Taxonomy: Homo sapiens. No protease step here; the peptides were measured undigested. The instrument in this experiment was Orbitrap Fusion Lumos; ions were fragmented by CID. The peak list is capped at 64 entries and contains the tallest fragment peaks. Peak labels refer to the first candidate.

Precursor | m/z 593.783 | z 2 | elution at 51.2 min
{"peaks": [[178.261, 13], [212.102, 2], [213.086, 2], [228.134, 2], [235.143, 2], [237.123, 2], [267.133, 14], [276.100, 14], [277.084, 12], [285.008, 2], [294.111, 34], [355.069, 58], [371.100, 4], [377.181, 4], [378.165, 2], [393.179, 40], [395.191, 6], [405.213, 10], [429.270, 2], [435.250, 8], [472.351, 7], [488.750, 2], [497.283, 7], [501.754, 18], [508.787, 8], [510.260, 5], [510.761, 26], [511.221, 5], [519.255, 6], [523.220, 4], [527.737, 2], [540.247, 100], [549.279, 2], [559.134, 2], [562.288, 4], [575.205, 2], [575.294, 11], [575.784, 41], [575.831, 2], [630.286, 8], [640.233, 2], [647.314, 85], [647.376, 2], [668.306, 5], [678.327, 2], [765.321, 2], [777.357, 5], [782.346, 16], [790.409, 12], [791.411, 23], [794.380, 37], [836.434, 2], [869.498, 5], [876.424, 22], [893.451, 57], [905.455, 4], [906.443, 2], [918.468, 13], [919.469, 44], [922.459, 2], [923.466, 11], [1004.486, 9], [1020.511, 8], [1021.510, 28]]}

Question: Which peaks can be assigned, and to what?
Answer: 294.111: y2, 393.179: y3, 540.247: y4, 668.306: y5, 782.346: y6, 405.213: b3, 519.255: b4, 647.314: b5, 794.380: b6, 893.451: b7, 1021.510: b8, 276.100: y2-H2O, 277.084: y2-NH3, 523.220: y4-NH3, 765.321: y6-NH3, 630.286: b5-NH3, 777.357: b6-NH3, 876.424: b7-NH3, 1004.486: b8-NH3, 228.134: internal-VQ

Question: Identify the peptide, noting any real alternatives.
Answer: IYQNQFVQM(+15.99) [99%]
Likely also present: VYERELQTF, charge 2, m/z 592.80; its peaks: 267.133: y2, 395.191: y3, 790.409: b6, 918.468: b7, 922.459: y7